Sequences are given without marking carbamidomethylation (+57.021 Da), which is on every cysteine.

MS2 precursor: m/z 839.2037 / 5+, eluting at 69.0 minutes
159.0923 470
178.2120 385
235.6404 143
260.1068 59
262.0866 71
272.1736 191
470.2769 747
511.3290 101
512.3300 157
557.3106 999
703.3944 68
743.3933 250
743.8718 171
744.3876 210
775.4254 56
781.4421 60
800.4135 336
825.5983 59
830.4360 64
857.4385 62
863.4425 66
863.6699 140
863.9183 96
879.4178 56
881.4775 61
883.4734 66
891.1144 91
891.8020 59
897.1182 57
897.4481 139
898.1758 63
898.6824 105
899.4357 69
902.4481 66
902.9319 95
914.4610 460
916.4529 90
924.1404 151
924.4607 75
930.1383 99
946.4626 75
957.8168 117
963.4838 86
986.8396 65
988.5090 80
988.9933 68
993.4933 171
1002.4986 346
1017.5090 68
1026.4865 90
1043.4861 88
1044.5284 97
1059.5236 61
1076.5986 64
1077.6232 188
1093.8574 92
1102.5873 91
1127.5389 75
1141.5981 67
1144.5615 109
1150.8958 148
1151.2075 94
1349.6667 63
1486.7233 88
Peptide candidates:
- KFVQGNTVEVSCHPGYSLPKEQTTVTCTENGWSPTPR | fairly high
Modified residues: only the fixed ones | Calculated monoisotopic mass: 4190.9790 Da | Precursor error: +0.7 ppm | Bonds covered: 15 of 36 | Precursor neutral mass: 4190.982 Da
Assigned peaks: y(2) (272.1736), y(4) (470.2769), y(4) 2+ (235.6404), y(5) (557.3106), y(6) (743.3933), y(7) (800.4135), y(8) (914.4610), y(9) (1043.4861), y(10) (1144.5615), b(7) (775.4254), b(10) (1102.5873), b(12) (1349.6667), b(13) (1486.7233), b(13) 2+ (743.8718), b(16) 2+ (902.4481), b(18) 2+ (1002.4986), b(26) 3+ (963.4838), y(8)-NH3 (897.4481), y(9)-NH3 (1026.4865), y(10)-NH3 (1127.5389), b(18)-H2O 2+ (993.4933), int TC (262.0866), W immonium (159.0923)

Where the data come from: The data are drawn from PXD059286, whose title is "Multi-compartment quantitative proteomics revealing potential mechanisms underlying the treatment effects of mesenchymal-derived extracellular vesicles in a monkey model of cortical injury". The sample comes from Macaca mulatta. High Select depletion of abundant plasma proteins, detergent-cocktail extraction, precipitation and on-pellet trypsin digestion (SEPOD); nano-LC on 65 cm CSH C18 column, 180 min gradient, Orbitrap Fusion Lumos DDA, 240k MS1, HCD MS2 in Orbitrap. Digestion was done with trypsin. MS/MS on Orbitrap Fusion Lumos, fragmentation by HCD.